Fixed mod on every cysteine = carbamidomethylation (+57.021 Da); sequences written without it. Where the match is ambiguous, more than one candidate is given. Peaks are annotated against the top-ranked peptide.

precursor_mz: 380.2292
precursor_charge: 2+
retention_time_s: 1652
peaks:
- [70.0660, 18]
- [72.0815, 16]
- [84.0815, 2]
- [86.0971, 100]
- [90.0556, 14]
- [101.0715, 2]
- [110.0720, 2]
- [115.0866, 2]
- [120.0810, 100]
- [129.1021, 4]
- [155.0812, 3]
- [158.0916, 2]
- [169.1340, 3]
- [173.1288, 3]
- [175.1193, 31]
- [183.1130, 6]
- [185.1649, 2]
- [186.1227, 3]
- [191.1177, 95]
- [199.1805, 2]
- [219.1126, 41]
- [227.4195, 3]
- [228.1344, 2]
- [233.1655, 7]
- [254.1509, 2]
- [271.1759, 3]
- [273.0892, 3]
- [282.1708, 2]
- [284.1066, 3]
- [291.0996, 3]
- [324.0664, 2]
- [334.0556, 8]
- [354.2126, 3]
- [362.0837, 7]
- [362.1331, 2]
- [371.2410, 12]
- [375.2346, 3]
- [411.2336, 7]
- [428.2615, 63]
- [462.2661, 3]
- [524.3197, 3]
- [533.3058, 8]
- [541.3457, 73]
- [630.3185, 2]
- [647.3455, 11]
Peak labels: y1 = 175.1193; y3 = 371.2410; y4 = 428.2615; y5 = 541.3457; y5^2 = 271.1759; b2 = 219.1126; y1-NH3 = 158.0916; y3-NH3 = 354.2126; y4-NH3 = 411.2336; y5-NH3 = 524.3197; a2 = 191.1177; int. GP = 155.0812; int. GPV = 254.1509; imm P = 70.0660; imm V = 72.0815; imm L/I = 86.0971; imm F = 120.0810
Potential peptides:
1. AFLGPVR | high
Chemical formula: C36H58N10O8 | Calculated monoisotopic mass: 758.4439 Da | Precursor error: -0.1 ppm | Share of listed intensity explained: 83% | Bond coverage: 4 of 6 | Taxon: Myxococcus xanthus | Observed mass: 758.444 Da

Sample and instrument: Derived from Myxococcus xanthus DK 1622. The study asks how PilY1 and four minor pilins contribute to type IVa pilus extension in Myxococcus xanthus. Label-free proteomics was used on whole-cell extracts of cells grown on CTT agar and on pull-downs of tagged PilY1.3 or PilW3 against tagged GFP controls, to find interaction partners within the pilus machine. Recorded for this sample: strain: DK1622 derivative. Digestion: trypsin. Analysis was carried out on Q Exactive.